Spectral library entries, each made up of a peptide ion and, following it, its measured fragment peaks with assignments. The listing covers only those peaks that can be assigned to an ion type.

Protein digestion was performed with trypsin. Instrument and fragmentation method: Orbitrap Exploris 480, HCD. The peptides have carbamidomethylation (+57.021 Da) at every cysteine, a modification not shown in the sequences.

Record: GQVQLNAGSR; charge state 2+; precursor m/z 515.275
"129.066","114"[int(AG)] "158.092","69"[a2] "169.061","346"[b2-NH3]
"175.119","63"[y1] "186.087","1000"[b2] "200.139","62"[int(QV-CO)]
"228.134","123"[int(QV)] "262.151","18"[y2] "267.146","11"[b3-H2O]
"268.129","23"[b3-NH3] "285.155","133"[b3] "302.146","17"[y3-NH3]
"319.172","93"[y3] "341.219","13"[int(VQL)] "356.192","19"[int(QVQ)]
"364.196","60"[y7-H2O^2+] "373.185","15"[y4-NH3] "390.209","103"[y4]
"396.187","19"[b4-NH3] "413.214","17"[b4] "477.760","25"[y9-H2O^2+]
"487.223","63"[y5-NH3] "504.252","371"[y5] "509.267","14"[b5-NH3]
"526.300","16"[b5] "600.311","21"[y6-NH3] "617.336","548"[y6]
"727.385","45"[y7-H2O] "728.367","142"[y7-NH3] "745.395","648"[y7]
"844.463","550"[y8]
Certainty: 0.99